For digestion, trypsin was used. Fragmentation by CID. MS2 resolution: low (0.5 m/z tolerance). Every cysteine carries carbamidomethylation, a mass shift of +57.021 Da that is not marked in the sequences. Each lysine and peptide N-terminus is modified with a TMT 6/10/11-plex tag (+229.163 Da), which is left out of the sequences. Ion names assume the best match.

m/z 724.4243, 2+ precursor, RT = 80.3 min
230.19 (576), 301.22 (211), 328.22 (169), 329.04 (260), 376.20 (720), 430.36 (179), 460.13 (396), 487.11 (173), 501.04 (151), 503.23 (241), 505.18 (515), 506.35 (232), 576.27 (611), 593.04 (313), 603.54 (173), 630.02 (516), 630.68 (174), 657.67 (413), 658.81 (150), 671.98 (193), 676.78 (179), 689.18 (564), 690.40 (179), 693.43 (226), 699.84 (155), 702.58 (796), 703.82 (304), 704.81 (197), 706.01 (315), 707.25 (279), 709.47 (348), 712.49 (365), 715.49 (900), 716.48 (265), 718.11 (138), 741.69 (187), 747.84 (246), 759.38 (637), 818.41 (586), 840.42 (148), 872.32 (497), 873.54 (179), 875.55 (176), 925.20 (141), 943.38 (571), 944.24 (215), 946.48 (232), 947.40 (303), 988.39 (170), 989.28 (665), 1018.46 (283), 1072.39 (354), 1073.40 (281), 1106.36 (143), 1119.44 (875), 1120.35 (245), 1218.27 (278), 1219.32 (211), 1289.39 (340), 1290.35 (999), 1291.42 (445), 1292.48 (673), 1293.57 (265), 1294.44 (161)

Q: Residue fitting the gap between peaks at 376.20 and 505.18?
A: The spacing of 128.98 matches glutamate (E), whose residue mass is 129.04.

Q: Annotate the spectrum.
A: y1+ = 376.20 | y2+ = 505.18 | y3+ = 576.27 | y4+ = 689.18 | y5+ = 818.41 | y6+ = 947.40 | y7+ = 1018.46 | y8+ = 1119.44 | b1+ = 329.04 | b2+ = 430.36 | b3+ = 501.04 | b5+ = 759.38 | b6+ = 872.32 | b7+ = 943.38 | b8+ = 1072.39 | y2-H2O+ = 487.11 | a1+ = 301.22 | p-H2O++ = 715.49 | y2+ isotope = 506.35 | b7+ isotope = 944.24 | b8+ isotope = 1073.40 | y8+ isotope = 1120.35

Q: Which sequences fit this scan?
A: {"VTAEELAEK": "very high, 99%"}

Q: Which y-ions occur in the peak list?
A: y1, y2, y3, y4, y5, y6, y7 and y8.

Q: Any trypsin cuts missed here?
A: Missed cleavages: none.

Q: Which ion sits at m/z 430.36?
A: m/z: 430.36 | Ion: b2+ | Description: the first 2 residues (VT), charge 1+

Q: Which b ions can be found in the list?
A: b1, b2, b3, b5, b6, b7 and b8.